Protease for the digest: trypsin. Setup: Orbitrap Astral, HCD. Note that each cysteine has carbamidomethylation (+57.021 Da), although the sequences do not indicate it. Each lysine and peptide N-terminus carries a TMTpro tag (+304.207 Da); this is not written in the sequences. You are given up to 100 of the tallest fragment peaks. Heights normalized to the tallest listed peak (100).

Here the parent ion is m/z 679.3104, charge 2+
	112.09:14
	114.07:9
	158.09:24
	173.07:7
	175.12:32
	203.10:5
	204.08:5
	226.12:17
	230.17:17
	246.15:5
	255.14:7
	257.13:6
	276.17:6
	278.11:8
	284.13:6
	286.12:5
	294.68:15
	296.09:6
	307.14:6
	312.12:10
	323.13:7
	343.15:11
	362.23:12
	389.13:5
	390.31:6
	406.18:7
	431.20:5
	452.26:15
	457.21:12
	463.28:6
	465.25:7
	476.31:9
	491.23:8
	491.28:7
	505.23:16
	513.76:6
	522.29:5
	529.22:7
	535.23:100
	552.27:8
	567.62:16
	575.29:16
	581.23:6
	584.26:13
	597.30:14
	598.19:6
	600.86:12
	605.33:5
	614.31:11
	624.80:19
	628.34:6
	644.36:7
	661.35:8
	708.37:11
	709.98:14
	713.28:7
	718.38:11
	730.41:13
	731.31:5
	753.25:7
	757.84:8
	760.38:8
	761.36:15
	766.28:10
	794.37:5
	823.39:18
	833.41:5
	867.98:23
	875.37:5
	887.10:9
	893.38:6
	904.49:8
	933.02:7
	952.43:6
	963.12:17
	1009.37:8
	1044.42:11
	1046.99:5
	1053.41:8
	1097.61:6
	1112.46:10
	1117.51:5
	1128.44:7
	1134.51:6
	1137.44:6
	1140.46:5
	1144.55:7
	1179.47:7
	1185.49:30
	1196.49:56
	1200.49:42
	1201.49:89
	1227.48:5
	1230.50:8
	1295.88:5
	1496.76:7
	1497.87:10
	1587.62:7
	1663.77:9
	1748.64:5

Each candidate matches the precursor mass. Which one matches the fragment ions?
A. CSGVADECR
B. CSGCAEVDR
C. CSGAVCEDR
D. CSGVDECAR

The answer is CSGVDECAR, option D. b and y ions matched to peaks: 5 for A, 4 for B, 4 for C and 11 for D.

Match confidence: 0.99
Peak labels:
mz,ion
112.09,immonium R-NH3
158.09,y1-NH3
175.12,y1
246.15,y2
406.18,y3
465.25,b1
535.23,y4
552.27,b2
708.37,b4
731.31,y6-H2O
823.39,b5
875.37,y8-H2O
893.38,y8
952.43,b6
1112.46,b7